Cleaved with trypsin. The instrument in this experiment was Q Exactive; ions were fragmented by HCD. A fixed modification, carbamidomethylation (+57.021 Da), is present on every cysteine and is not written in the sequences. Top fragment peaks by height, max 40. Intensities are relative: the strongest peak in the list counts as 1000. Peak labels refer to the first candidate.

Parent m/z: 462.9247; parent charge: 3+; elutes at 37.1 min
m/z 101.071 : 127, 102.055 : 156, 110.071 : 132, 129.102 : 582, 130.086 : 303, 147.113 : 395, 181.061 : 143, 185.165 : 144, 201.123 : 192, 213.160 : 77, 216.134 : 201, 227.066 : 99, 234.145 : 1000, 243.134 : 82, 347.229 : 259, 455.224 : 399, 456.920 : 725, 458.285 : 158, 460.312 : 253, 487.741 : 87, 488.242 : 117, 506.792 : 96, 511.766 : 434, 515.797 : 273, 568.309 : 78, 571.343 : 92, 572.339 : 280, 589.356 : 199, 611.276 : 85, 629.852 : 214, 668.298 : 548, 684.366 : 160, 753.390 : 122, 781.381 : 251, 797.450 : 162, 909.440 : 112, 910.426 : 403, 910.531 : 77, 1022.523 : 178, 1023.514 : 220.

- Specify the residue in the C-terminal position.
  K, lysine.

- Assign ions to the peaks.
  101.071 → a1
102.055 → immonium E
129.102 → y1-H2O
130.086 → y1-NH3
147.113 → y1
201.123 → int. IS
216.134 → y2-H2O
227.066 → b2-NH3
234.145 → y2
243.134 → int. LE
347.229 → y3
455.224 → b8-H2O²⁺
456.920 → parent-H2O³⁺
458.285 → y8²⁺
460.312 → y4
506.792 → y9-H2O²⁺
511.766 → b9-H2O²⁺
515.797 → y9²⁺
568.309 → b10-H2O²⁺
571.343 → y5-H2O
572.339 → y10²⁺
589.356 → y5
611.276 → b5-NH3
629.852 → y11²⁺
668.298 → b6-NH3
781.381 → b7-NH3
909.440 → b8-H2O
910.426 → b8-NH3
1022.523 → b9-H2O
1023.514 → b9-NH3

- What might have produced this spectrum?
  1) QDLDRGLELISK 99%

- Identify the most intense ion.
  The peak at m/z 234.145 is the ion y2, which here means the last 2 residues (SK), charge 1+.

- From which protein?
  Mitochondrial import receptor subunit TOM70 (TOMM70, O94826), residues 525 to 536.